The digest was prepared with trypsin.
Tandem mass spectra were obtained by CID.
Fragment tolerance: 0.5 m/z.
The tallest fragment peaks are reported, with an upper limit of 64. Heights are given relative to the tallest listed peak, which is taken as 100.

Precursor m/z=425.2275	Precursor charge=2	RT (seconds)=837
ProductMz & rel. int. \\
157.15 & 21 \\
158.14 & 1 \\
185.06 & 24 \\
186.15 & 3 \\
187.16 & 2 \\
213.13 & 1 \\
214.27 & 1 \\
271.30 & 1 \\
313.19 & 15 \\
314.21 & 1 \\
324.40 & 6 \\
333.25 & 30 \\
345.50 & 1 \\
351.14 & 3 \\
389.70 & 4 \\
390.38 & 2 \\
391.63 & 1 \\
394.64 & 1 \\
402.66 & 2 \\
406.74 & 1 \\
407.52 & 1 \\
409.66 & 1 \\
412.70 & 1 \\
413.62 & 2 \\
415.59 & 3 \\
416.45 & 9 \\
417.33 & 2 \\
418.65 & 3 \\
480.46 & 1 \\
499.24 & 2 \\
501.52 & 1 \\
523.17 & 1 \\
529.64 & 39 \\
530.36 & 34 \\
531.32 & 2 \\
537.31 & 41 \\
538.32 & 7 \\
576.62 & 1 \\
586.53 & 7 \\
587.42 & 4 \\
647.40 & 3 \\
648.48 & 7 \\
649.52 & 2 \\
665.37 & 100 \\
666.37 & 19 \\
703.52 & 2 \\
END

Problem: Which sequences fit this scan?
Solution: AIQGEGFK
Confidence in the match: high

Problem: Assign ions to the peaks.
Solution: a2 = 157.15 | b2 = 185.06 | b3 = 313.19 | y6^2 or y3-H2O = 333.25 | y3 = 351.14 | y7^2 = 389.70 | prec-H2O^2 = 416.45 | b5 = 499.24 | y5 = 537.31 | y6-H2O = 647.40 | y6 = 665.37 | y6 iso1 = 666.37

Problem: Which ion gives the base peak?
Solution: m/z 665.37 is assigned as y6, that is, the last 6 residues (QGEGFK), charge 1+.